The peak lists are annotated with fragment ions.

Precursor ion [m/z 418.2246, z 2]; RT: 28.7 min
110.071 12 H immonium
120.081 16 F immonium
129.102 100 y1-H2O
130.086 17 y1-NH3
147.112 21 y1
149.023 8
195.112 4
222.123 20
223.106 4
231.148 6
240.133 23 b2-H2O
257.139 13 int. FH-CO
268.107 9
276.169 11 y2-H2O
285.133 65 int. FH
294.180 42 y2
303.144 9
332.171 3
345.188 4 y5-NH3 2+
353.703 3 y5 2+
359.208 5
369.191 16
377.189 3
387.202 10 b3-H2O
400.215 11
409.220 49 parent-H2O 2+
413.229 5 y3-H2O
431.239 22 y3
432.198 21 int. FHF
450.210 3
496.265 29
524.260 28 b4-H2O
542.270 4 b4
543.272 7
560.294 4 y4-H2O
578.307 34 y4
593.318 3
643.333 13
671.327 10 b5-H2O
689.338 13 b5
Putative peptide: EKFHFK
Assignment confidence: confident
Calculated monoisotopic mass: 834.4388 Da; Explained intensity: 77%; Bond coverage: 5 of 5; Residues the ladder does not order: none

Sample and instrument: Sample species: Homo sapiens. The proteins underwent trypsin digestion. The data were collected using HCD fragmentation.